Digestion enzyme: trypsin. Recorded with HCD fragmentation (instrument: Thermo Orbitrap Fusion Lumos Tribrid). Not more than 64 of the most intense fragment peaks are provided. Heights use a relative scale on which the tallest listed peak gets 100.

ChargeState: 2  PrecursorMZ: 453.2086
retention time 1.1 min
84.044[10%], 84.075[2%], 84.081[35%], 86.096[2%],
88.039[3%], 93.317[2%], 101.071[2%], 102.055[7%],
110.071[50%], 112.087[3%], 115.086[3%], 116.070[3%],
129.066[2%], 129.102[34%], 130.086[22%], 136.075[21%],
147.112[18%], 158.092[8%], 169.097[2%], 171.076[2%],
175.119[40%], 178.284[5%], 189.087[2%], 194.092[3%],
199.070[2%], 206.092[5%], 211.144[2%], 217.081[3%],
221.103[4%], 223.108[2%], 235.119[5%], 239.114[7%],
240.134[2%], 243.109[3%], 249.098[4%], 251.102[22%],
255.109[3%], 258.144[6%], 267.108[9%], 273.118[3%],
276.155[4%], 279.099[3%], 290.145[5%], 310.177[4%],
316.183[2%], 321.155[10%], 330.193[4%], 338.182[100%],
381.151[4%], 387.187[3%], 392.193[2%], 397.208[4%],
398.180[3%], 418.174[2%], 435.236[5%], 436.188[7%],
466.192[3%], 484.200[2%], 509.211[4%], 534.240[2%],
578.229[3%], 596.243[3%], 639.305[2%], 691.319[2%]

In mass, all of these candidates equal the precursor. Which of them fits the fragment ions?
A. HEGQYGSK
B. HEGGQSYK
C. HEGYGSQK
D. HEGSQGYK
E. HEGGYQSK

B, sequence HEGGQSYK. Matches among the b and y ions: 3 for A, 9 for B, 3 for C, 5 for D and 4 for E.

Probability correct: 95%
What each peak is:
mz,ion
110.071,immonium H
84.081,immonium K-17
129.102,y1-18
130.086,y1-17
136.075,immonium Y
147.112,y1
84.044,immonium E-18
267.108,b2
102.055,immonium E
239.114,a2
310.177,y2
397.208,y3
381.151,b4
249.098,b2-18
509.211,b5
596.243,b6
578.229,b6-18
243.109,int. GGQ
255.109,b5^2+
273.118,int. GQS
639.305,y6
101.071,immonium Q